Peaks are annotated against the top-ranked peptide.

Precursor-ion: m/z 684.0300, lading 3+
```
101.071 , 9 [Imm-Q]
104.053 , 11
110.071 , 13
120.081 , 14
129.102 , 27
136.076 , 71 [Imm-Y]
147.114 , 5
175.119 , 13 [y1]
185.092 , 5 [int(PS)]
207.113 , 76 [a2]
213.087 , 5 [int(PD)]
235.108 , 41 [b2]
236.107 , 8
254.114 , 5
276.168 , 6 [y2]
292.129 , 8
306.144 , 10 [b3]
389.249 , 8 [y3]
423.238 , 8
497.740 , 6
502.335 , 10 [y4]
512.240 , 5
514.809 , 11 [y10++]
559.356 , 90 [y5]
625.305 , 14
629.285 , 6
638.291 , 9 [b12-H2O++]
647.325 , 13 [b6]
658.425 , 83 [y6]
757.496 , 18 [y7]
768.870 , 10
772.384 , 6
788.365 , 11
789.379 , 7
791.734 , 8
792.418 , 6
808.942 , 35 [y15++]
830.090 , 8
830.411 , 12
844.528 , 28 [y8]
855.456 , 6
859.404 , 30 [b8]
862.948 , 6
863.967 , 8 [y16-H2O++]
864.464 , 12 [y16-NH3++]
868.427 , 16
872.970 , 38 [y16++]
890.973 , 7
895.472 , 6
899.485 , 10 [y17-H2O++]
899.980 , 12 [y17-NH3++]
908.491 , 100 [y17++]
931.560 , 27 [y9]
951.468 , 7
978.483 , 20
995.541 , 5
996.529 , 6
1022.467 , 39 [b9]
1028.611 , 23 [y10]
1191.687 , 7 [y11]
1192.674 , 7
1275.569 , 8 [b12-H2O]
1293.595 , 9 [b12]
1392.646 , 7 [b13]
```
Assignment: AYAQGRPDYPSSVVGLLTR, probability 0.99
PTMs: none
Chemical formula: C91H144N26O28
Mass error: +1.9 ppm
Backbone bonds with an ion: 15 of 18
Measured neutral mass: 2049.068 Da

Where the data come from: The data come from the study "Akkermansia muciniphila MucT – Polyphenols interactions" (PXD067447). Sample organism: Akkermansia muciniphila ATCC BAA-835. Sample conditions: strain: MucT (ATCC BAA-835); material: cells; medium: basal medium; treatment: vehicle control; time: 21 h. The protein sample was treated with trypsin for digestion. Fragmentation: HCD; instrument: Orbitrap Exploris 480.